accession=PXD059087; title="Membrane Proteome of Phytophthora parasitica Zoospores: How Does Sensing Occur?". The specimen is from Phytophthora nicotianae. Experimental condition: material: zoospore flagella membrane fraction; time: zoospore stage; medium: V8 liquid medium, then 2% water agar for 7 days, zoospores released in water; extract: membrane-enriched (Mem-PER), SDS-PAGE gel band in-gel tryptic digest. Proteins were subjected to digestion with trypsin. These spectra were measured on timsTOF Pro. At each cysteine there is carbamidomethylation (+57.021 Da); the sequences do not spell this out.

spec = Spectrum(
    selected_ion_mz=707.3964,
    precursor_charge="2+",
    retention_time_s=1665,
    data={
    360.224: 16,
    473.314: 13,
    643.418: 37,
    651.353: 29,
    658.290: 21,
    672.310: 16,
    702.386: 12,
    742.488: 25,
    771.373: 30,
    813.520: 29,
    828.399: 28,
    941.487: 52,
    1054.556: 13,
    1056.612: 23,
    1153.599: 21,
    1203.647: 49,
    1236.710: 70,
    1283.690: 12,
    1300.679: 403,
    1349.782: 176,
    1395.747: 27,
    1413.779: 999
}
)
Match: IPM[Oxidation]DQAVGLLVNK
Confidence: 0.99
Molecular formula: C62H108N16O19S
Calculated monoisotopic mass: 1412.7697 Da
Precursor error: +6.0 ppm
Explained intensity: 87%
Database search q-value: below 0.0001
Fragment matches:
* 360.224 = y3
* 473.314 = y4
* 643.418 = y6
* 742.488 = y7
* 813.520 = y8
* 1056.612 = y10
* 1203.647 = y11
* 1300.679 = y12
* 672.310 = b6
* 771.373 = b7
* 828.399 = b8
* 941.487 = b9
* 1054.556 = b10
* 1236.710 = y12-CH4SO
* 1283.690 = y12-NH3
* 1413.779 = precursor
* 658.290 = int PM[Oxidation]DQAV